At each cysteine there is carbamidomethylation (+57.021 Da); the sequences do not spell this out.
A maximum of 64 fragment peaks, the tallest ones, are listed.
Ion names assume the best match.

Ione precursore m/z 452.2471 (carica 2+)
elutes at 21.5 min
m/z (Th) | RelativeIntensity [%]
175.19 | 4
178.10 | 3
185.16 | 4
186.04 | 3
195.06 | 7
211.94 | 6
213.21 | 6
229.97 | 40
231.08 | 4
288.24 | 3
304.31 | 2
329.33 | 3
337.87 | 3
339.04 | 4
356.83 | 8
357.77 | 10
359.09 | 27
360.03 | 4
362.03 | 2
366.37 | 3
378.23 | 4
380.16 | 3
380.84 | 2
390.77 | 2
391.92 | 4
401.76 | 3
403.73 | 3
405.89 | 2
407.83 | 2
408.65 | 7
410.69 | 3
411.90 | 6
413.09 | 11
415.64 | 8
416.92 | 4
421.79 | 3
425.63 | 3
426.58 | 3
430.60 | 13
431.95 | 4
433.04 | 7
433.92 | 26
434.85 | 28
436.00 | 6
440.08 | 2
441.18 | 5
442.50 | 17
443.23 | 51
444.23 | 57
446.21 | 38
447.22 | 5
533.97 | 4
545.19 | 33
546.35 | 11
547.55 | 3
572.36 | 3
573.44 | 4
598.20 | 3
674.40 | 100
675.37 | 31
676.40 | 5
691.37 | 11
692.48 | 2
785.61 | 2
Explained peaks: 175.19 [y1], 229.97 [b2], 288.24 [y2], 359.09 [b3 or y3], 440.08 [b4-H2O], 441.18 [b4-NH3], 443.23 [parent-H2O^2], 444.23 [parent-NH3^2], 446.21 [y4], 447.22 [y4 13C], 545.19 [y5 or b5], 598.20 [b6-H2O], 674.40 [y6], 675.37 [y6 13C]
Candidates, best first: {"TQEVSALR": 0.99}
Elemental formula: C37H66N12O14
Species: Mus musculus
Measured neutral mass: 902.480 Da
Stretches of unproven order: T1-Q2, E3-V4, S5-A6

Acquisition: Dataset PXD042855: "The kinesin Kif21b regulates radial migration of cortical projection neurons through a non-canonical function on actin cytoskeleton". Sampled organism(s): Mus musculus. Conditions of this sample: material: brain cortex; time: embryonic day 18. Peptides were produced with trypsin as the protease. Data were collected with CID fragmentation on Orbitrap Exploris 480. Expect fragment mass errors of up to 0.5 m/z.